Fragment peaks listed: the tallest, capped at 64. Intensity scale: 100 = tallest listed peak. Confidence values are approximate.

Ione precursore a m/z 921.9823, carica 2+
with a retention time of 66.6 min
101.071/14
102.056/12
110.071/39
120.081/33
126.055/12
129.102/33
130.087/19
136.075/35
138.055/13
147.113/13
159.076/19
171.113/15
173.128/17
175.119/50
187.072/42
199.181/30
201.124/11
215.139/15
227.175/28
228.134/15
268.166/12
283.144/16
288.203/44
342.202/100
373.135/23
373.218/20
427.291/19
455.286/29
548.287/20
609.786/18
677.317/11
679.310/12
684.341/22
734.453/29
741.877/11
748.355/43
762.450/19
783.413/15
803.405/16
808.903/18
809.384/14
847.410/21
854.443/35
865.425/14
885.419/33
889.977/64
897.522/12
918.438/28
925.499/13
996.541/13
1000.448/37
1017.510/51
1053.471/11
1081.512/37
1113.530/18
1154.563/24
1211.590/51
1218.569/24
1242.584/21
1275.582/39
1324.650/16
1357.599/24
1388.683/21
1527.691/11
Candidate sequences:
1. ILDLLGHYAVM(+15.99)NNPTR 99%
PTMs: oxidation on M11; Formula: C81H131N23O24S; Precursor mass error: +2.3 ppm; Explained intensity: 61%; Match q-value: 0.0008; From protein: Interleukin enhancer-binding factor 2 (ILF2, Q12905); Protein positions: 244-259; Species: Homo sapiens; Observed mass: 1841.950 Da; Peptide ends: one end was not made by the enzyme; Stretches of unproven order: M11-N13, P14-T15
Matched peaks:
101.071/14 "unassigned"
102.056/12 "unassigned"
110.071/39 "imm(H)"
120.081/33 "unassigned"
126.055/12 "unassigned"
129.102/33 "unassigned"
130.087/19 "unassigned"
136.075/35 "imm(Y)"
138.055/13 "unassigned"
147.113/13 "unassigned"
159.076/19 "unassigned"
171.113/15 "internal LG"
173.128/17 "unassigned"
175.119/50 "y1"
187.072/42 "unassigned"
199.181/30 "a2"
201.124/11 "unassigned"
215.139/15 "unassigned"
227.175/28 "b2"
228.134/15 "unassigned"
268.166/12 "unassigned"
283.144/16 "unassigned"
288.203/44 "unassigned"
342.202/100 "b3"
373.135/23 "unassigned"
373.218/20 "y3"
427.291/19 "a4"
455.286/29 "b4"
548.287/20 "unassigned"
609.786/18 "y10 2+"
677.317/11 "unassigned"
679.310/12 "unassigned"
684.341/22 "y6-CH4SO"
734.453/29 "a7"
741.877/11 "unassigned"
748.355/43 "y6"
762.450/19 "b7"
783.413/15 "y7-CH4SO"
803.405/16 "unassigned"
808.903/18 "y14 2+"
809.384/14 "unassigned"
847.410/21 "y7"
854.443/35 "y8-CH4SO"
865.425/14 "y15 2+"
885.419/33 "unassigned"
889.977/64 "precursor-CH4SO 2+"
897.522/12 "a8"
918.438/28 "y8"
925.499/13 "b8"
996.541/13 "b9"
1000.448/37 "unassigned"
1017.510/51 "y9-CH4SO"
1053.471/11 "unassigned"
1081.512/37 "y9"
1113.530/18 "unassigned"
1154.563/24 "y10-CH4SO"
1211.590/51 "y11-CH4SO"
1218.569/24 "y10"
1242.584/21 "unassigned"
1275.582/39 "y11"
1324.650/16 "unassigned"
1357.599/24 "unassigned"
1388.683/21 "y12"
1527.691/11 "unassigned"

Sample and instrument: The sample originates from Homo sapiens. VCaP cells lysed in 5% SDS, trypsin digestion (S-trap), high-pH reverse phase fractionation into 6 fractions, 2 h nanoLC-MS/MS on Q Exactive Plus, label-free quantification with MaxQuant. Conditions of this sample: strain: VCaP; material: prostate cancer cell line. Proteins were proteolysed with trypsin. Fragmentation was carried out by HCD, with Q Exactive Plus as the instrument.